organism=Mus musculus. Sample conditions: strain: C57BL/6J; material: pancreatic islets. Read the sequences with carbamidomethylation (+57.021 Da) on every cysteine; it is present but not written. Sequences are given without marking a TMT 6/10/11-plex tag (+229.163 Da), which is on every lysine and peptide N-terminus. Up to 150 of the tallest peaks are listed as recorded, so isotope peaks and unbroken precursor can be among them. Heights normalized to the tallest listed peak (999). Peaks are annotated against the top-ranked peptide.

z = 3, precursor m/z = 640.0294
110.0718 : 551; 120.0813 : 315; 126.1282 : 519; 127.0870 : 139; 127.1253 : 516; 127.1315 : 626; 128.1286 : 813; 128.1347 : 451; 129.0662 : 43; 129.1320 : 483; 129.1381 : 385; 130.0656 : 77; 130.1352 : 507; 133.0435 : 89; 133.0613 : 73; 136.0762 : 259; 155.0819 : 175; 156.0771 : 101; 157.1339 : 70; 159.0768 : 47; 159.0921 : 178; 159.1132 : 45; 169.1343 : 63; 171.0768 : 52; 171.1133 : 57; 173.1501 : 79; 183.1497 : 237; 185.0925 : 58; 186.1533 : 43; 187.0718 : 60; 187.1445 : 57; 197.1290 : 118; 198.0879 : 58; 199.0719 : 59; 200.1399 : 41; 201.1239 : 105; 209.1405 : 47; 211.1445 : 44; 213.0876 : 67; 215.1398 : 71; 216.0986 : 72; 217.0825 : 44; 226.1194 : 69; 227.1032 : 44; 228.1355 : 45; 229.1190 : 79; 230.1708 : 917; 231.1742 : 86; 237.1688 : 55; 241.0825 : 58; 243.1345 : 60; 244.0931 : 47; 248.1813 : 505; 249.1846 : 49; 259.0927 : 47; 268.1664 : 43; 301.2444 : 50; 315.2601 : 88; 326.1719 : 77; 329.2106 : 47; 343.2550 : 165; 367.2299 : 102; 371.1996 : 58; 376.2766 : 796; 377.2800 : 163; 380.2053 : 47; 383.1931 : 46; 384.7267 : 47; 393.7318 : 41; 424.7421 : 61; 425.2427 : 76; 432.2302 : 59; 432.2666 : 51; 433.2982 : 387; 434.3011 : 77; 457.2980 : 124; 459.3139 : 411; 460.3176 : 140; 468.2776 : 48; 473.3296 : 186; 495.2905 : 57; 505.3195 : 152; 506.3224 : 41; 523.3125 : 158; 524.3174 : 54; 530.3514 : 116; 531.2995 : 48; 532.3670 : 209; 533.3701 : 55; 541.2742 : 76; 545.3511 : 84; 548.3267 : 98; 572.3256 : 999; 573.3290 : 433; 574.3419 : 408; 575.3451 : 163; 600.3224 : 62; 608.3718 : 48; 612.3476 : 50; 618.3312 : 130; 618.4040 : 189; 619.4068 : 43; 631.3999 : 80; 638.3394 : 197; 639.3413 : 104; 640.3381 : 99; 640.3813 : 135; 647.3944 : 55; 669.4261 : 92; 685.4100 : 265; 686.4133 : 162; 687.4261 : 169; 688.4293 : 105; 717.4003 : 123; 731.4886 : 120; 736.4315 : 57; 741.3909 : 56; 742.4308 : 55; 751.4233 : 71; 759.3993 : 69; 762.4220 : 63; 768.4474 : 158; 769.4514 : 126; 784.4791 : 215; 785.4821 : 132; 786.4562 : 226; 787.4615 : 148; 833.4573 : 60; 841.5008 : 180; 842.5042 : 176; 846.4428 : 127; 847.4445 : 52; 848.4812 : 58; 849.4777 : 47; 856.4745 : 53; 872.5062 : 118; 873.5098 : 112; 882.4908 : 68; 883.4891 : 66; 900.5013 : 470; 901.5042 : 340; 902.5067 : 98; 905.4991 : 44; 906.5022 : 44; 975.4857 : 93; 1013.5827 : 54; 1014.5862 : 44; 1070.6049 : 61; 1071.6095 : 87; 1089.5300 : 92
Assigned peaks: 376.2766 y1 | 523.3125 y2 | 638.3394 y3 | 751.4233 y4 | 848.4812 y5 | 424.7421 y5++ | 905.4991 y6 | 343.2550 b1 | 457.2980 b2 | 572.3256 b3 | 685.4100 b4 | 786.4562 b5 | 900.5013 b6 | 1013.5827 b7 | 1070.6049 b8 | 459.3139 y2-CH4SO | 574.3419 y3-CH4SO | 687.4261 y4-CH4SO | 784.4791 y5-CH4SO | 841.5008 y6-CH4SO | 768.4474 b5-H2O | 882.4908 b6-H2O | 315.2601 a1 | 872.5062 a6 | 268.1664 int(IGP) | 326.1719 int(PLD) | 383.1931 int(GPLD) | 230.1708 whole tag | 126.1282 reporter ion | 127.1253 reporter ion | 127.1315 reporter ion | 128.1286 reporter ion | 128.1347 reporter ion | 129.1320 reporter ion | 129.1381 reporter ion | 130.1352 reporter ion | 231.1742 whole tag M+1 | 377.2800 y1 M+1 | 460.3176 y2-CH4SO M+1 | 524.3174 y2 M+1 | 573.3290 b3 M+1 | 575.3451 y3-CH4SO M+1 | 639.3413 y3 M+1 | 686.4133 b4 M+1 | 688.4293 y4-CH4SO M+1 | 769.4514 b5-H2O M+1 | 785.4821 y5-CH4SO M+1 | 787.4615 b5 M+1 | 842.5042 y6-CH4SO M+1 | 849.4777 y5 M+1 | 873.5098 a6 M+1 | 883.4891 b6-H2O M+1 | 901.5042 b6 M+1 | 902.5067 b6 M+2 | 906.5022 y6 M+1 | 1014.5862 b7 M+1
Peptide matches:
1) LNN(deam)ITNIGPLDM(ox)K (high)
PTMs: deamidation on N3 and oxidation on M12 | Elemental formula: C78[13C]8H146N18[15N]2O26S | Matched intensity: 60% | Cleavages seen: 12 of 12 | From protein: Transmembrane protein 106B (Tmem106b, Q80X71) | Position in protein: 182-194 | Species: Mus musculus